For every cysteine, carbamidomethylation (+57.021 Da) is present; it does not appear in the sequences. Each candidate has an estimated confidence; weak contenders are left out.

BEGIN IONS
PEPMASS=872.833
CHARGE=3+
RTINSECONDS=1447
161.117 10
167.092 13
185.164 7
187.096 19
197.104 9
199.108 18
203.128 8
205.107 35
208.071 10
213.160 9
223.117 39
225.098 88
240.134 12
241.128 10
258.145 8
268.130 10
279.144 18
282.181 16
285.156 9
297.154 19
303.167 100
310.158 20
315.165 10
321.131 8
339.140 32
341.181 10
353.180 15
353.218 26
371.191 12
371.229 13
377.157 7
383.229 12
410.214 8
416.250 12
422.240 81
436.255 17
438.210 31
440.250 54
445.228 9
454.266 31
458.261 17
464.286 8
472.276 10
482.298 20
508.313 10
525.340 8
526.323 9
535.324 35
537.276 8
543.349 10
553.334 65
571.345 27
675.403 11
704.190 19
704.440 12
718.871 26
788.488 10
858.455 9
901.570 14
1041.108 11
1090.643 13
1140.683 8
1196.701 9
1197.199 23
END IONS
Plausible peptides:
1. SHNVVESLHSKKQQILLSTQLVK: good
Mods: none
Chemical formula: C115H198N34O35
Monoisotopic mass: 2615.4759 Da
Matched intensity: 23%
Bonds covered: 7 of 22
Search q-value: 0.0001
Observed mass: 2615.477 Da
Residues whose order the peaks leave open: S1-H2, E6-I15, S18-K23
Ion assignments: {"675.403": "y6", "788.488": "y7", "901.570": "y8", "1196.701": "y21^2+", "225.098": "b2", "339.140": "b3", "438.210": "b4", "537.276": "b5", "858.455": "b15^2+", "571.345": "y5-NH3", "321.131": "b3-H2O", "197.104": "a2", "410.214": "a4", "1197.199": "y21^2+ M+1"}

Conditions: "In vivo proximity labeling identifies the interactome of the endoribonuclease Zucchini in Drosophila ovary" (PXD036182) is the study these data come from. Derived from Drosophila melanogaster. Sample details: material: ovary; genotype: transgenic Zucchini-TurboID; treatment: bait: Zucchini-TurboID; extract: streptavidin-enriched biotinylated peptides. The protease here was trypsin. The peptide ions were fragmented by HCD; the mass spectrometer was Orbitrap Eclipse.